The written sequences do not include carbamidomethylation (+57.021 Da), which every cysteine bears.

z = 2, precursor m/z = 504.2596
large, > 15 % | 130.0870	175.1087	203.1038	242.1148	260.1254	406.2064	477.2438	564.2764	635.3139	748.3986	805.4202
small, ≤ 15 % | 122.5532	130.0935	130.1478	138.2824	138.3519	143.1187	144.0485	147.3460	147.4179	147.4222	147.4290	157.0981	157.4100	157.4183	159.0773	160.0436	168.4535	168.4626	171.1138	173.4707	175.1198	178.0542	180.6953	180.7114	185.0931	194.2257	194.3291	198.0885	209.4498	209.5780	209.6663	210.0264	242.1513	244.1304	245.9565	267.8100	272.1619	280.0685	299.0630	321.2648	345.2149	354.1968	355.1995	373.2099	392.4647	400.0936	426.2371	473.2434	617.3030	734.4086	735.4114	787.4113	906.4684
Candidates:
1. TTGLASAGSSR | confident
PTMs: none
Molecular formula: C39H70N14O17
Precursor error: +0.3 ppm
Intensity explained: 73%
Backbone bonds with an ion: 8 of 10
Measured neutral mass: 1006.505 Da
Order taken from the database: G8-S10
Annotation:
mz,ion
175.12,y(1)
406.21,y(4)
477.24,y(5)
564.28,y(6)
635.31,y(7)
748.40,y(8)
805.42,y(9)
906.47,y(10)
203.10,b(2)
260.13,b(3)
373.21,b(4)
617.30,y(7)-H2O
787.41,y(9)-H2O
185.09,b(2)-H2O
242.11,b(3)-H2O
355.20,b(4)-H2O
426.24,b(5)-H2O
175.11,a(2)
345.21,a(4)
143.12,int GL-CO
159.08,int TG
171.11,int GL
242.15,int GLA
272.16,int TGL

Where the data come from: Biological source: Candidatus Kuenenia stuttgartensis. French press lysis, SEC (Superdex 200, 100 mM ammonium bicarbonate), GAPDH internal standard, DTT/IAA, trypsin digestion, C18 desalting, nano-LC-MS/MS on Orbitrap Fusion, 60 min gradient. Recorded for this sample: run type: fraction series; strain: CSTR1; material: cell extract; extract: size exclusion fraction F4 (0.5 mL); fraction: F4. Proteolysis was carried out with trypsin. Run on Orbitrap Fusion, fragmented with HCD.